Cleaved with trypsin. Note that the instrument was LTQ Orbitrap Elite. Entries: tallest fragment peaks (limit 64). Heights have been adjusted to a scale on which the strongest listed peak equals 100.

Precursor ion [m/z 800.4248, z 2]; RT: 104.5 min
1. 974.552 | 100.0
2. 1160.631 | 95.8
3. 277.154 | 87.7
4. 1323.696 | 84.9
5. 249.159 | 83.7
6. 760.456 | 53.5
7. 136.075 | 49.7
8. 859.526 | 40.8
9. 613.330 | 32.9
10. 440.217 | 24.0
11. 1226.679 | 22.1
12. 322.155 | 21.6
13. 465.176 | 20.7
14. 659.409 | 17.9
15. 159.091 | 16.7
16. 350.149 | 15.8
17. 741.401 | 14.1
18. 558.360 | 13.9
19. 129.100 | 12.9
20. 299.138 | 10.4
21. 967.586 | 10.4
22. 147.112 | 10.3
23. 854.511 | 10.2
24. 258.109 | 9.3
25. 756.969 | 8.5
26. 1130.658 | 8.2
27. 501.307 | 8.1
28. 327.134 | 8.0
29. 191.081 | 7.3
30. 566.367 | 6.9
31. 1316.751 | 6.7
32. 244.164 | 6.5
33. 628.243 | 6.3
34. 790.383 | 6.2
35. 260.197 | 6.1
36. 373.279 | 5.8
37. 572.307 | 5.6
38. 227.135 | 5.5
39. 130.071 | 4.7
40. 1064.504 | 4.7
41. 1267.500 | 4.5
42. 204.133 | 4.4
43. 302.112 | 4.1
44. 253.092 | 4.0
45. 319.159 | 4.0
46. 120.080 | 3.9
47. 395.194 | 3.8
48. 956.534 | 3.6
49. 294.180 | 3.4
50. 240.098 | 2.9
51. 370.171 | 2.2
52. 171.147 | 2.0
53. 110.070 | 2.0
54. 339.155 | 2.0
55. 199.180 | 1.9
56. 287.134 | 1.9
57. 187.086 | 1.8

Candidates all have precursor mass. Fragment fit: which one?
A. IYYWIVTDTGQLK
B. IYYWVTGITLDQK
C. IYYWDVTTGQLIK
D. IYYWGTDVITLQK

It's C: IYYWDVTTGQLIK.

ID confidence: 99%
Fragment assignments:
y9: 974.552
y10: 1160.631
b2: 277.154
y11: 1323.696
a2: 249.159
y7: 760.456
imm Y: 136.075
y8: 859.526
b3: 440.217
int YW-28: 322.155
int YWD: 465.176
y6: 659.409
imm W: 159.091
int YW: 350.149
y5: 558.360
int YY-28: 299.138
y1: 147.112
int YY: 327.134
int YYWD: 628.243
y2: 260.197
y3: 373.279
y10-17^2+: 572.307
int WD: 302.112
y9-18: 956.534
int TGQ: 287.134